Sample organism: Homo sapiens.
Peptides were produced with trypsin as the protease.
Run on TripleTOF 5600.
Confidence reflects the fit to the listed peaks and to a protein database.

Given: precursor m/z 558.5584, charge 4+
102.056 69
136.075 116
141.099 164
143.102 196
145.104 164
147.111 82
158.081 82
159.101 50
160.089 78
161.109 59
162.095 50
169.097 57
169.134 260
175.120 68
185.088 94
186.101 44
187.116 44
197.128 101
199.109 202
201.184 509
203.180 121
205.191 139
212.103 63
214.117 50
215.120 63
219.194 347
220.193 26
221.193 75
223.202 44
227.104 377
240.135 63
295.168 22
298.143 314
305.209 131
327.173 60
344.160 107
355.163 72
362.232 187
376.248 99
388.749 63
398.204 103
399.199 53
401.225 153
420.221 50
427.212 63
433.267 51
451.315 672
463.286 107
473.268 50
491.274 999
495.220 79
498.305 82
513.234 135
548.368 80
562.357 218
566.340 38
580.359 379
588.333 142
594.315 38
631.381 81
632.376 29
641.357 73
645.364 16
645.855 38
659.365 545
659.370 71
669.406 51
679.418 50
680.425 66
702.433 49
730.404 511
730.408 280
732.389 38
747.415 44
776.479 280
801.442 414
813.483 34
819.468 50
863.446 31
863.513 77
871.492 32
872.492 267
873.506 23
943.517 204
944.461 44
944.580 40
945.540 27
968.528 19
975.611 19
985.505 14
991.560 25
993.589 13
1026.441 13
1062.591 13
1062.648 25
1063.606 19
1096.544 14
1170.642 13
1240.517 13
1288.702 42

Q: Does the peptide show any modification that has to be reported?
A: Yes. Modification entry: an iTRAQ 8-plex tag on the N-terminus and an iTRAQ 8-plex tag on K18.

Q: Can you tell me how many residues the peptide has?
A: Residue count: 18.

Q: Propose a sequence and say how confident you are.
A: (+304.21)-GEPAAAAAPEAGASPVEK(+304.21)
ID confidence: 0.99

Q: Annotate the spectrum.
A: 169.097 = int(PA); 169.134 = int(PV-CO); 197.128 = int(PV); 199.109 = int(EP-CO); 214.117 = int(AAA); 227.104 = int(EP); 240.135 = int(PAA); 355.163 = int(PEAG); 362.232 = b1; 388.749 = y4²⁺; 451.315 = y1; 463.286 = a2; 473.268 = b2-H2O; 491.274 = b2; 562.357 = y2-H2O; 580.359 = y2; 588.333 = b3; 641.357 = b4-H2O; 659.365 = b4; 679.418 = y3; 730.404 = b5; 776.479 = y4; 801.442 = b6; 863.513 = y5; 872.492 = b7; 943.517 = b8; 991.560 = y7; 1062.591 = y8; 1288.702 = y10

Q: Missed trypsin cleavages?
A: There are none.

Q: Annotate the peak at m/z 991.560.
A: The ion y7 gives the peak at m/z 991.560; it corresponds to the last 7 residues (GASPVEK), charge 1+.